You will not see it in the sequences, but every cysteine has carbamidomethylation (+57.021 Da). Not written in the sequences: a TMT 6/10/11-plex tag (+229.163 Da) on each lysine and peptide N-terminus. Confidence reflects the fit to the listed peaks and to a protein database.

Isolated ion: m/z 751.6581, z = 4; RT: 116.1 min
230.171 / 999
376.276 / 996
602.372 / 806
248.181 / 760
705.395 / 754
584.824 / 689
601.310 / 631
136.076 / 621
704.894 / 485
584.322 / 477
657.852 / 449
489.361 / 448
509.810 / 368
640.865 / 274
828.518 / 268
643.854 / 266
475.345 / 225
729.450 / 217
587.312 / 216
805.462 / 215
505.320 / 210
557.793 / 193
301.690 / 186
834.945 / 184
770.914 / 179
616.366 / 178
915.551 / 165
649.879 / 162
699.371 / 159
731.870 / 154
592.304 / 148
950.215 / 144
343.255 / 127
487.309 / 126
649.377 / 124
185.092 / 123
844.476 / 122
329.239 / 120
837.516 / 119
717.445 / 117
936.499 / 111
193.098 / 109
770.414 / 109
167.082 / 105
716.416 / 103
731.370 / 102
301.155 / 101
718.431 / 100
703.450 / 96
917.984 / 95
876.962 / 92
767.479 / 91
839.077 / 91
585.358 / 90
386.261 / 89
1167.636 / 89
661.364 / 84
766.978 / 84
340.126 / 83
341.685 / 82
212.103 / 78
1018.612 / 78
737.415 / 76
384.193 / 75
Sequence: VWTIVSHDLQMQTTVVGYNPEK
Probability: 0.99
Alternatives: nothing close
Mods: only the fixed ones; Molecular formula: C130[13C]8H217N31[15N]2O39S; Bond coverage: 14 of 21; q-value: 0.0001; Protein: Contactin-associated protein-like 2 (Cntnap2, Q9CPW0); Location: 636-657; Precursor neutral mass: 3002.603 Da; Order taken from the database: W2-T3, H7-D8, Q12-V16, G17-Y18
Ion assignments:
376.276,y1
505.320,y2
602.372,y3
301.690,y3^2+
716.416,y4
936.499,y6
329.239,b1
616.366,b3
729.450,b4
828.518,b5
915.551,b6
1167.636,b8
584.322,b8^2+
640.865,b9^2+
704.894,b10^2+
770.414,b11^2+
487.309,y2-H2O
340.126,internal-SHD
136.076,Y immonium
230.171,cleaved tag
584.824,b8^2+ M+1
705.395,b10^2+ M+1
770.914,b11^2+ M+1

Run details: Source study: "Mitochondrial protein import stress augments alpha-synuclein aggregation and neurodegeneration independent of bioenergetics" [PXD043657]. The sample was taken from Mus musculus. Experimental condition: material: spinal cord, Triton X-100 insoluble fraction; extract: 0.5% Triton X-100 insoluble fraction. Protease used: trypsin. Data were collected on Orbitrap Fusion Lumos.